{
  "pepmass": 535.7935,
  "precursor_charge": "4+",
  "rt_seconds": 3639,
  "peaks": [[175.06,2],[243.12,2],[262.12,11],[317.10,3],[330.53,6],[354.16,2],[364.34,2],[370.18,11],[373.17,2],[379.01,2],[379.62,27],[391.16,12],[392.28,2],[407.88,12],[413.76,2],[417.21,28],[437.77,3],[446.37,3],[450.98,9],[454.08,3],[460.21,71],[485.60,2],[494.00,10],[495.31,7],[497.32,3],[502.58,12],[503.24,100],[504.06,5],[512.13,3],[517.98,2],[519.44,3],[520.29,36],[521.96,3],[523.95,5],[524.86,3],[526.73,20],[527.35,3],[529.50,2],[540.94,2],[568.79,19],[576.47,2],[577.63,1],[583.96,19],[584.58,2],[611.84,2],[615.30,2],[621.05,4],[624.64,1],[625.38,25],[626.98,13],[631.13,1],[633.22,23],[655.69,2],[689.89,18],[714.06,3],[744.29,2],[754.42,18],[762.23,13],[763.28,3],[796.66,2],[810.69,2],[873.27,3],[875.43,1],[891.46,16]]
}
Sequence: [TMTpro]-HK[TMTpro]DFLEELEESR
Est. probability: 99%
Molecular formula: C82[13C]14H152N20[15N]4O30
Protein: Spectrin beta chain, erythrocytic (SPTB, P11277)
Species: Homo sapiens
Precursor neutral mass: 2139.145 Da
Fragment ions: y2 262.12, y3 391.16, y4 520.29, y5 633.22, y5^2+ 317.10, y6 762.23, y7 891.46, y7^2+ 446.37, y8^2+ 502.58, b3^2+ 495.31, b4^2+ 568.79, b6^2+ 689.89, b6^3+ 460.21, b7^2+ 754.42, b10^3+ 626.98, b5^2+ or y10-NH3^2+ 625.38, y3 M+1 392.28, y6 M+1 763.28

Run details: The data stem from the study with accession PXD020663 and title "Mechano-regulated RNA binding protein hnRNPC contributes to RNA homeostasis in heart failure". Organism: Homo sapiens. Protease: trypsin. Data were collected with CID fragmentation on Orbitrap Fusion Lumos. Fragments were measured at unit resolution, so match them within 0.5 m/z.